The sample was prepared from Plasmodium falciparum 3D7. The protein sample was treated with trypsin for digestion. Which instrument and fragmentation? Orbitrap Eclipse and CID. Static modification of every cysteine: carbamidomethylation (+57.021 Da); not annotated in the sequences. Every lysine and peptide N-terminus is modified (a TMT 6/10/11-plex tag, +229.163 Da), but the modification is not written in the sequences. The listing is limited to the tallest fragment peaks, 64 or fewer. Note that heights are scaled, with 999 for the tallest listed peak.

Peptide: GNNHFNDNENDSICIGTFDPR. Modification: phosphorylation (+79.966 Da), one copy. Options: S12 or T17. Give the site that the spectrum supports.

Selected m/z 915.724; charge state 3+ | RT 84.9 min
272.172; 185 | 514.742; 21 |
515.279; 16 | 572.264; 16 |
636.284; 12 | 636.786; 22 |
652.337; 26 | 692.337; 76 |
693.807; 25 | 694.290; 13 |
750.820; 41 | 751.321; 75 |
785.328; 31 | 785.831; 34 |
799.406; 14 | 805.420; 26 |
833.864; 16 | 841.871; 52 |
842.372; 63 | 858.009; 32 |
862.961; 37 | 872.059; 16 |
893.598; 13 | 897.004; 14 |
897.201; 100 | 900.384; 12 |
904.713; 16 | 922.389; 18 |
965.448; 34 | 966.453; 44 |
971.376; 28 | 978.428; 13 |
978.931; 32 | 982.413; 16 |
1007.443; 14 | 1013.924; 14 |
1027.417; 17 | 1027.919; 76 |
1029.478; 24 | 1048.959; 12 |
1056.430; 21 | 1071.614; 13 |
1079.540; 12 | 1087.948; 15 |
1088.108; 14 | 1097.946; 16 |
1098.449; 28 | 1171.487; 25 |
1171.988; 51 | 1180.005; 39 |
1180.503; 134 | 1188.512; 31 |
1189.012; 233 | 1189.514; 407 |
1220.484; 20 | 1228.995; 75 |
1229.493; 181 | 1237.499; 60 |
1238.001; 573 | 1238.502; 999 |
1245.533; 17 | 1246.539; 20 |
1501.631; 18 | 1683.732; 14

The site that agrees with y6+ at 692.337, y7+ at 805.420 and y8+ at 965.448 is S12 and not T17. The position is S12, as in GNNHFNDNENDS[Phospho]ICIGTFDPR.

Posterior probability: 0.99
Explained peaks: y2+ (272.172) | b19-NH3++ isotope (1229.493) | y6+ (692.337) | b19-NH3++ (1228.995) | b13-H3PO4++ isotope (842.372) | b19++ (1237.499) | b13-H3PO4++ (841.871) | b11++ (750.820) | y8+ (965.448) | b12-H3PO4++ isotope (785.831) | b19-H3PO4++ (1188.512) | b12-H3PO4++ (785.328) | b17-NH3++ isotope (1098.449) | b4+ (652.337) | y7+ (805.420) | b7++ (514.742) | y10+ isotope (1246.539) | b15++ (1027.417) | y10+ (1245.533) | b3+ (515.279) | b17-NH3++ (1097.946) | b5+ (799.406) | b15-H3PO4++ (978.428) | b9++ (636.284)